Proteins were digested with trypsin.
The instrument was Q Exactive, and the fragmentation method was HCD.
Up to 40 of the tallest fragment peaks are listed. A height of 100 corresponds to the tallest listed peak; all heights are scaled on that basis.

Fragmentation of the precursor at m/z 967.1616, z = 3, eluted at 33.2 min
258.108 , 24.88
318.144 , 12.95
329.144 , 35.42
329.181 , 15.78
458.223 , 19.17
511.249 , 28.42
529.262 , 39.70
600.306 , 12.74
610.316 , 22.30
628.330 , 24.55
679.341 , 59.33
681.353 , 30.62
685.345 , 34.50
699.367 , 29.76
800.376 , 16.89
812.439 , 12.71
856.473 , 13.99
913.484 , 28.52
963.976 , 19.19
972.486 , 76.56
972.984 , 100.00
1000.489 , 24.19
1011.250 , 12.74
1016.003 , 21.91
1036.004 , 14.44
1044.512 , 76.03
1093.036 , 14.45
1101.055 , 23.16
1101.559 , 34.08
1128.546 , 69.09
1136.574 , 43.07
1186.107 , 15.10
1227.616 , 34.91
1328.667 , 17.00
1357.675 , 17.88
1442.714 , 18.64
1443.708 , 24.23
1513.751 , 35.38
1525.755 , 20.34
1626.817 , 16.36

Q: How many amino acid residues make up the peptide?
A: A total of 28 residues.

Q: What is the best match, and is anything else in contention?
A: SIQEAVALGSPGYIANTVGASIDHELMR
Probability correct: 99%
Also possible: nothing close

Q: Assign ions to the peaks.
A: 685.345 is y5; 800.376 is y6; 1000.489 is y8; 1128.546 is y10; 1227.616 is y11; 1328.667 is y12; 1442.714 is y13; 1513.751 is y14; 1626.817 is y15; 972.486 is y18++; 1016.003 is y19++; 1044.512 is y20++; 1101.055 is y21++; 1136.574 is y22++; 1186.107 is y23++; 329.181 is b3; 458.223 is b4; 529.262 is b5; 628.330 is b6; 699.367 is b7; 963.976 is y18-NH3++; 1036.004 is y20-NH3++; 511.249 is b5-H2O; 610.316 is b6-H2O; 681.353 is b7-H2O; 258.108 is int. QE; 318.144 is int. PGY; 329.144 is int. QEA; 972.984 is y18++ iso1; 1101.559 is y21++ iso1; 1443.708 is y13 iso1

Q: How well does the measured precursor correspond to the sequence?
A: The theoretical m/z is 967.1588, which gives an error of +2.9 ppm.

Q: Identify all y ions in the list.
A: y5, y6, y8, y10, y11, y12, y13, y14, y15, y18, y19, y20, y21, y22 and y23.